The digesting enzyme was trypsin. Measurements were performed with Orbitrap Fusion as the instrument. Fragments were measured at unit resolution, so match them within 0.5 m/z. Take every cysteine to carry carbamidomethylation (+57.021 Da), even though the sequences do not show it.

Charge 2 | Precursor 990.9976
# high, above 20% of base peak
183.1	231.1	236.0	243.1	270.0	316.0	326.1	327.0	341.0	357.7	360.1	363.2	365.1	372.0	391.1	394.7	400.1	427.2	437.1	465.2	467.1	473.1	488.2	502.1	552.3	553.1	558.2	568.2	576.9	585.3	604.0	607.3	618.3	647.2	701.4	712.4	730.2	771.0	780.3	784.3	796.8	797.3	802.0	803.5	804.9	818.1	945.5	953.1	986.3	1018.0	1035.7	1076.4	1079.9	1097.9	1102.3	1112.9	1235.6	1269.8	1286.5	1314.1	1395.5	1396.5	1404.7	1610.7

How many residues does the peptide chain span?
A total of 17 residues.

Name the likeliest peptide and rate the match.
TEEIICGSIINFLQGMR (very strong, 99%)

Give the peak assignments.
363.2 y3 | 1235.6 y11 | 618.3 y11++ | 1395.5 y12 | 231.1 b2 | 360.1 b3 | 473.1 b4 | 1396.5 y12 isotope

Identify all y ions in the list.
y3, y11 and y12.